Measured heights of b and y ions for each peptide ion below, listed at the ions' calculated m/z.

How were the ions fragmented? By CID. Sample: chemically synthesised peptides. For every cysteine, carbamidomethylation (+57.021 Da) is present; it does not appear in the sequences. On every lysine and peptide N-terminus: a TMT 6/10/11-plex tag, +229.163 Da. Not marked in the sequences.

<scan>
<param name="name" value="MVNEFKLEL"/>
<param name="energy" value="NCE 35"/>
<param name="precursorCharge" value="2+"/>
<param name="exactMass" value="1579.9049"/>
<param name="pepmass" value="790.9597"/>
<MZ>361.211 460.279 561.324 574.322 604.349 610.858 660.891 703.365 725.412 731.486 850.433 878.555 1007.597 1121.640 1207.691 1220.709</MZ>
<int>140 100 10 70 390 20 529 230 999 100 90 220 60 200 10 170</int>
<label>"b1" "b2" "y7^2" "b3" "b6^2" "y8^2" "b7^2" "b4" "b8^2" "y4" "b5" "y5" "y6" "y7" "b6" "y8"</label>
</scan>

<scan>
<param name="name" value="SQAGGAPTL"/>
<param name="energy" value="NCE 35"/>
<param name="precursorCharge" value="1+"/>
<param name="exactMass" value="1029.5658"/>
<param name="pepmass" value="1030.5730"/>
<MZ>317.202 445.261 516.298 573.319 630.341 701.378 798.431 899.478</MZ>
<int>10 80 100 90 350 999 30 140</int>
<label>"b1" "b2" "b3" "b4" "b5" "b6" "b7" "b8"</label>
</scan>

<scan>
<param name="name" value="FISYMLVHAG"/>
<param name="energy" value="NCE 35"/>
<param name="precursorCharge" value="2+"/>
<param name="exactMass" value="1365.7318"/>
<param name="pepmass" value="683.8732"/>
<MZ>284.135 377.239 383.204 490.323 496.288 577.355 610.839 627.328 646.357 740.418 871.459 877.424 984.543 990.508 1083.611</MZ>
<int>150 20 20 30 20 10 999 40 959 50 140 10 280 10 669</int>
<label>"y3" "b1" "y4" "b2" "y5" "b3" "b8^2" "y6" "b9^2" "b4" "b5" "y8" "b6" "y9" "b7"</label>
</scan>

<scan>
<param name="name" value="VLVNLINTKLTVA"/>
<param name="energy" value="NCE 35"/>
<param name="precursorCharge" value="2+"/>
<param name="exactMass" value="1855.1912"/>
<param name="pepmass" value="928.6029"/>
<MZ>329.239 442.323 541.391 655.434 727.479 760.513 768.518 784.021 834.545 861.561 881.602 884.079 975.604 995.645 1088.688 1096.693 1201.772 1315.815 1414.883 1453.951 1527.967</MZ>
<int>150 230 220 240 380 80 290 639 999 190 210 909 230 90 210 50 90 250 130 10 130</int>
<label>"b1" "b2" "b3" "b4" "b9^2" "y5" "b5" "b10^2" "b11^2" "y6" "b6" "b12^2" "y7" "b7" "y8" "b8" "y9" "y10" "y11" "b9" "y12"</label>
</scan>

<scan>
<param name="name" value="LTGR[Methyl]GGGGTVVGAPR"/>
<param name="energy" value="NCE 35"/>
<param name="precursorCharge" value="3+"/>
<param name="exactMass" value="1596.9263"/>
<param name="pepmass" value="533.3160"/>
<MZ>175.119 250.153 272.172 336.224 343.209 343.254 364.734 378.722 393.245 400.230 407.233 421.756 435.743 444.302 450.267 464.254 499.299 500.790 501.323 550.325 577.823 598.367 599.859 628.347 628.370 663.888 671.440 699.415 712.415 728.462 756.436 785.483 813.458 842.505 870.479 899.526 927.501 1000.574 1099.642 1326.769</MZ>
<int>50 10 60 130 40 180 30 20 10 370 20 20 30 70 40 100 400 180 210 390 90 150 250 999 480 509 599 210 230 180 40 20 30 10 80 10 150 20 20 20</int>
<label>"y1" "y5^2" "y2" "b4^2" "y3" "b1" "b5^2" "y8^2" "b6^2" "y4" "y9^2" "b7^2" "y10^2" "b2" "b8^2" "y11^2" "y5" "b9^2" "b3" "b10^2" "y13^2" "y6" "b11^2" "y14^2" "b12^2" "b13^2" "b4" "y7" "b14^2" "b5" "y8" "b6" "y9" "b7" "y10" "b8" "y11" "b9" "b10" "b13"</label>
</scan>

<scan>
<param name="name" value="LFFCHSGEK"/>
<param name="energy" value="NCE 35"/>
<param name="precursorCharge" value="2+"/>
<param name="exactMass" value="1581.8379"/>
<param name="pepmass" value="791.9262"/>
<MZ>343.254 376.276 393.719 467.744 473.734 490.323 505.318 539.771 547.269 562.340 604.292 620.803 637.391 649.372 786.431 797.422 934.481 946.461 1021.513 1078.534 1093.530 1207.577 1240.598</MZ>
<int>599 599 20 20 90 769 120 10 50 699 50 270 599 999 80 200 460 689 270 80 719 480 799</int>
<label>"b1" "y1" "y5^2" "b5^2" "y6^2" "b2" "y2" "b7^2" "y7^2" "y3" "b8^2" "y8^2" "b3" "y4" "y5" "b4" "b5" "y6" "b6" "b7" "y7" "b8" "y8"</label>
</scan>

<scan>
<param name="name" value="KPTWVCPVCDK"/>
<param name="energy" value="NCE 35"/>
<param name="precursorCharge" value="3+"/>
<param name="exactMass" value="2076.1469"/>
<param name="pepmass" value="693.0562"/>
<MZ>294.218 326.170 375.704 376.276 393.268 424.231 486.308 491.303 504.246 535.842 587.428 615.857 646.820 651.333 664.383 684.481 713.918 745.870 750.402 785.529 793.933 847.455 851.446 971.608 1007.485 1070.676 1106.554 1230.707 1292.633 1426.828 1490.733</MZ>
<int>40 30 40 410 70 210 360 150 190 529 200 999 30 559 310 90 210 30 140 30 70 949 500 100 360 240 50 170 20 10 50</int>
<label>"b1^2" "y3^2" "y4^2" "y1" "b3^2" "y5^2" "b4^2" "y2" "y6^2" "b5^2" "b1" "b6^2" "y8^2" "y3" "b7^2" "b2" "b8^2" "y10^2" "y4" "b3" "b9^2" "y5" "b10^2" "b4" "y6" "b5" "y7" "b6" "y8" "b8" "y10"</label>
</scan>

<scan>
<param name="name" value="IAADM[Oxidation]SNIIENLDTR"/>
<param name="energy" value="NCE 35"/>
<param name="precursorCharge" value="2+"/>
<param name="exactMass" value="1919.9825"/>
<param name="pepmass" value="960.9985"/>
<MZ>276.167 343.254 414.291 600.355 618.321 747.363 860.447 1061.550 1174.606 1303.677 1321.642 1578.743 1645.830</MZ>
<int>250 250 125 999 250 250 250 125 250 250 500 250 624</int>
<label>"y2" "b1" "b2" "b4" "y5" "y6" "y7" "b8" "y10" "b10" "y11" "y14" "b13"</label>
</scan>

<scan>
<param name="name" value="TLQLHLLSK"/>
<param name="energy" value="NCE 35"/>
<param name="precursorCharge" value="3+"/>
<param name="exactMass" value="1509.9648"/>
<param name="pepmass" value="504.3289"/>
<MZ>376.276 411.755 413.771 444.302 463.308 468.297 470.313 524.839 568.355 572.361 576.392 685.445 689.476 822.503 826.535</MZ>
<int>130 999 110 10 529 519 20 250 50 90 739 410 380 40 10</int>
<label>"y1" "b5^2" "y5^2" "b2" "y2" "b6^2" "y6^2" "b7^2" "b8^2" "b3" "y3" "b4" "y4" "b5" "y5"</label>
</scan>